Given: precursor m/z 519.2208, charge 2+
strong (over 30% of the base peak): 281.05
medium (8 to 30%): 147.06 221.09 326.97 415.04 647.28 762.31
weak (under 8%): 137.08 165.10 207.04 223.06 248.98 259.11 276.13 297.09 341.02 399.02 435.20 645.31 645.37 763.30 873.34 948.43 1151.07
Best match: FQDPDMER (90%)
Mods: none | Molecular formula: C43H64N12O16S | Monoisotopic mass: 1036.4284 Da | Precursor error: -1.3 ppm | Intensity explained: 14% | Neutral mass: 1036.427 Da | Order taken from the database: F1-Q2, P4-D5, M6-R8
Assigned peaks: y3 = 435.20 | y5 = 647.28 | y6 = 762.31 | b2 = 276.13 | y7-NH3 = 873.34 | b2-NH3 = 259.11

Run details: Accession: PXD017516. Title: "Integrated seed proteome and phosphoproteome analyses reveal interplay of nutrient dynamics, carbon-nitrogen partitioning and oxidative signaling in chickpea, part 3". Source species: Cicer arietinum. Cleavage enzyme: trypsin. The peptides were measured on TripleTOF 6600.